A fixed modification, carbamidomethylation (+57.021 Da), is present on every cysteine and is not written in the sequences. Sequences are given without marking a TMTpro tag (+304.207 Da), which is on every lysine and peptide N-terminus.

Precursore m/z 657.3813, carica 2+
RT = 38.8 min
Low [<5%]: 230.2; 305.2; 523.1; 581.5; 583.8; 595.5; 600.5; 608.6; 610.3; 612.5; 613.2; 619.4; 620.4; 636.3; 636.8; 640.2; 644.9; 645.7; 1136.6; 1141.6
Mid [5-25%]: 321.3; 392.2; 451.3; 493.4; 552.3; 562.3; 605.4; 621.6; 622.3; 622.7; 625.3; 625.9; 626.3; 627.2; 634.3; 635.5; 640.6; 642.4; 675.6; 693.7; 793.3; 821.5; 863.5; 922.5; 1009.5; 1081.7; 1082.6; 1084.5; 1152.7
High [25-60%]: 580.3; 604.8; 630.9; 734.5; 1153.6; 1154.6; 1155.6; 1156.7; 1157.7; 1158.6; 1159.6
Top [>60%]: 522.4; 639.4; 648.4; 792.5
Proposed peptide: STSPDAK
P(correct): 0.95
Modified residues: only the fixed ones | Calculated mass: 1312.7484 Da | Precursor mass error: -0.2 ppm | Explained intensity: 36% | Cleavages seen: 5 of 6 | Source protein: Peptidase S8/S53 domain-containing protein (KY5_5080, A0A291QEW0) | Residues: 259-265 | Species: Streptomyces formicae | Termini: one end was not made by the enzyme | Order taken from the database: P4-D5
Marked peaks: y1+ = 451.3, y2+ = 522.4, y4+ = 734.5, y5+ = 821.5, y6+ = 922.5, b1+ = 392.2, b2+ = 493.4, b3+ = 580.3, b5+ = 792.5, b6+ = 863.5, y3-H2O+ = 619.4, b3-H2O+ = 562.3, a3+ = 552.3, prec-H2O++ = 648.4, b3+ isotope = 581.5, b5+ isotope = 793.3

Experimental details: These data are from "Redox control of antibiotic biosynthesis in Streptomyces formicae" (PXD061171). Biological source: Streptomyces formicae. Experimental condition: material: whole-cell biomass; medium: SFM agar; time: 5 days growth. Enzymatic digestion was performed using trypsin. Spectra were recorded on Orbitrap Eclipse using CID fragmentation. The fragment scans are low resolution (about ±0.5 m/z).